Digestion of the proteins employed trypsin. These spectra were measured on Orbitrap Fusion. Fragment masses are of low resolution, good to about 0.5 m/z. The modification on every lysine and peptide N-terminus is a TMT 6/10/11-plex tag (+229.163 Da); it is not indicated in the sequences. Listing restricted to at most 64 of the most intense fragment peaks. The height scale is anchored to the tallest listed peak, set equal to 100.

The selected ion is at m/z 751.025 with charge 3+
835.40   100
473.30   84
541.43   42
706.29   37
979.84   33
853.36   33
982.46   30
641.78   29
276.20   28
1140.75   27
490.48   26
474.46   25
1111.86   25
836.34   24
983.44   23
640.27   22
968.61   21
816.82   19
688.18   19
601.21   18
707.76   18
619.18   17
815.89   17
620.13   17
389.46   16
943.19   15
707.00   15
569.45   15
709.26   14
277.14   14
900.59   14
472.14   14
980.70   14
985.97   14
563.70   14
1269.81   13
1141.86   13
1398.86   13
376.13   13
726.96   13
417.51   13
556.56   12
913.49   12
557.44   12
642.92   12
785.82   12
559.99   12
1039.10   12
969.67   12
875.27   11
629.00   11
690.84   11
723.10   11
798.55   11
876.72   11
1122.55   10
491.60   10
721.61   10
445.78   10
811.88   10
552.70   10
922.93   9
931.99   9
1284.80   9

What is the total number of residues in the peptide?
17 amino acid residues.

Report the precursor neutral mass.
2250.053 Da. Working: subtract the proton mass 1.00728 from the m/z, then multiply by 3.

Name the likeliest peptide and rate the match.
EIESFFEGDDFSETLTR
Chance of being right: 99%
Alternatives: none

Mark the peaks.
276.20 is y2 +TR, 619.18 is y5 +ETL, 706.29 is y6 +S, 853.36 is y7 +F, 968.61 is y8 +D, 709.26 is y12++, 601.21 is b3 +EIE, 835.40 is b5 +SF, 982.46 is b6 +F, 931.99 is b14++, 1039.10 is b16++ +LT, 473.30 is y4-NH3, 690.84 is b10-H2O++, 922.93 is b14-H2O++, 979.84 is b15-H2O++, 472.14 is b2 or y4-H2O, 688.18 is b4 or y6-H2O, 816.82 is b12++ or y14-H2O++, 474.46 is y4-NH3 M+1, 836.34 is b5 M+1, 969.67 is y8 M+1, 983.44 is b6 M+1

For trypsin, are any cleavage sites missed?
No, none.

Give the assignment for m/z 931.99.
Peak m/z 931.99 -> b14++: the first 14 residues (EIESFFEGDDFSET), charge 2+.

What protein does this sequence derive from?
Endoplasmic reticulum chaperone BiP (Hsc70-3, P29844), residues 308 to 324.

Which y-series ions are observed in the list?
y2, y5, y6, y7, y8 and y12.